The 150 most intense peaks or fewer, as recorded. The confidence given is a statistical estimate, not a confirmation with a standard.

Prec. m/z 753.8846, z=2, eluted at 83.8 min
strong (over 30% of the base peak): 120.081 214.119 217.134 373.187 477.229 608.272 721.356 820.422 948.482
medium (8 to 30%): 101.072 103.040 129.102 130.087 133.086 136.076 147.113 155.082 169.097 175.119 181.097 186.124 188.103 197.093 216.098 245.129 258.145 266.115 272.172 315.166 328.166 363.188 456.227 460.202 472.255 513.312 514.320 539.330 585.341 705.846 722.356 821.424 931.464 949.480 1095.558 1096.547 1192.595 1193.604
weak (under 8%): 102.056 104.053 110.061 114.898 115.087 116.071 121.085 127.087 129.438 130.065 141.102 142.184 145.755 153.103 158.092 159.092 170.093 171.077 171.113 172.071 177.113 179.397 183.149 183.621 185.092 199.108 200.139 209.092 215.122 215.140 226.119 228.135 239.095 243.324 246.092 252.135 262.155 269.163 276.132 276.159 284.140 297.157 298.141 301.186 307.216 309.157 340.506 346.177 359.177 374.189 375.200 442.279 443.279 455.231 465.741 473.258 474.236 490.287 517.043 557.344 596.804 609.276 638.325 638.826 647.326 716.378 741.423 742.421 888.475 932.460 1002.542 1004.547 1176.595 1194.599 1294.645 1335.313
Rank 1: VNTPFQVLMNSEK (confidence 99%)
PTMs: none; Formula: C66H107N17O21S; Theoretical neutral mass: 1505.7548 Da; Intensity explained: 74%; Cleavages seen: 11 of 12; Protein: Transmembrane 9 superfamily member 4 (TM9SF4, Q92544); Position in protein: 86-98; Species: Homo sapiens; Order not shown by the fragments: V1-N2
Fragment ions:
  147.113 y1
  276.159 y2
  363.188 y3
  477.229 y4
  608.272 y5
  721.356 y6
  820.422 y7
  948.482 y8
  1095.558 y9
  1192.595 y10
  596.804 y10++
  647.326 y11++
  214.119 b2
  315.166 b3
  129.102 y1-H2O
  130.087 y1-NH3
  258.145 y2-H2O
  460.202 y4-NH3
  931.464 y8-NH3
  465.741 y8-H2O++
  638.325 y11-H2O++
  197.093 b2-NH3
  297.157 b3-H2O
  298.141 b3-NH3
  186.124 a2
  171.113 int. TP-CO
  181.097 int. TP-H2O
  188.103 int. NT-CO
  199.108 int. TP
  200.139 int. QV-CO
  216.098 int. NT
  217.134 int. PF-CO
  228.135 int. QV
  245.129 int. PF
  246.092 int. MN
  276.132 int. FQ
  328.166 int. TPF-H2O
  346.177 int. TPF
  359.177 int. LMN
  373.187 int. PFQ
  375.200 int. FQV
  472.255 int. PFQV
  474.236 int. TPFQ
  585.341 int. PFQVL
  716.378 int. PFQVLM
  101.072 immonium Q
  102.056 immonium E
  104.053 immonium M
  120.081 immonium F
  121.085 immonium F isotope
  215.122 b2 isotope
  374.189 int. PFQ isotope
  473.258 int. PFQV isotope
  609.276 y5 isotope
  638.826 y11-H2O++ isotope
  722.356 y6 isotope
  821.424 y7 isotope
  932.460 y8-NH3 isotope
  949.480 y8 isotope
  1193.604 y10 isotope
  1194.599 y10 2nd isotope

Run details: The sample derives from Homo sapiens. Recorded for this sample: material: primary macrophages; treatment: influenza A virus infection (H3N2 Udorn); time: 6 h; extract: phosphopeptide enrichment (iron affinity); method: Q Exactive positive DDA top10 HCD, 110 min gradient. The spectra were recorded with HCD fragmentation.